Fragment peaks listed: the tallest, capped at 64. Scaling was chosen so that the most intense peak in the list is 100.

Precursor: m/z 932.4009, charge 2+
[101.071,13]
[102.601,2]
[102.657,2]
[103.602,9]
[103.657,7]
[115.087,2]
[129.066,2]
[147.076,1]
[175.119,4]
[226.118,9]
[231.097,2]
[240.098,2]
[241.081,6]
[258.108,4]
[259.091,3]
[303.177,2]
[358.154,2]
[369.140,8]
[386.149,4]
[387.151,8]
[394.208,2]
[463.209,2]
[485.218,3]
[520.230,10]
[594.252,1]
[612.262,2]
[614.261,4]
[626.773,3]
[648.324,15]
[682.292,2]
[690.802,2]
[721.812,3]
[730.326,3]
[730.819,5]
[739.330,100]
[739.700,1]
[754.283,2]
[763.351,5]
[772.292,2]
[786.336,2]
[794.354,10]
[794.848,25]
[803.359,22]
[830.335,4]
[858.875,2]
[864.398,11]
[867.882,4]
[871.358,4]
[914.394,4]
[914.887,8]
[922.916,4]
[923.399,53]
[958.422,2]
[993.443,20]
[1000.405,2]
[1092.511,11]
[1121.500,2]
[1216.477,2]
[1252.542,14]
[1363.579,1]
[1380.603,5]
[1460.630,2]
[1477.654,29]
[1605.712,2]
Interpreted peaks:
739.33: y12++
923.40: precursor-H2O++
1477.65: y12
794.85: y13-NH3++
803.36: y13++
993.44: y8
648.32: y5
1252.54: y10
101.07: imm(Q)
864.40: y7
1092.51: y9
794.35: y13-H2O++
520.23: y4
226.12: internal QP
387.15: b3
369.14: b3-H2O
241.08: b2-H2O
763.35: y6
730.82: y12-NH3++
1380.60: y11
386.15: internal PQC[+57.0215]
258.11: internal EQ
867.88: y14++
175.12: y1
871.36: b7
614.26: internal PQC[+57.0215]VE
259.09: b2
730.33: y12-H2O++
485.22: internal PQC[+57.0215]V
626.77: y10++
690.80: y11++
772.29: b6
1216.48: b10
303.18: y2
1460.63: y12-NH3
1000.41: b8
858.88: y14-H2O++
1605.71: y13
231.10: a2
612.26: b5
754.28: b6-H2O
463.21: y3
682.29: y11-NH3++
240.10: internal EQ-H2O
1363.58: y11-NH3
594.25: b5-H2O
Interpretation: EEQPQC[+57.0215]VETDKGC[+57.0215]QR
Confidence: 0.99
Chemical formula: C72H118N24O30S2
Theoretical neutral mass: 1862.7887 Da
Precursor mass error: -0.8 ppm
Intensity explained: 88%
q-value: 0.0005
Order not shown by the fragments: none

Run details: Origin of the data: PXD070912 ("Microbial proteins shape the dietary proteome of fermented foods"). Sample conditions: material: tempeh; extract: SDS lysate, S-Trap tryptic peptides. Enzyme used for proteolysis: trypsin. For these measurements the instrument was Orbitrap Exploris 480 and fragmentation was done by HCD.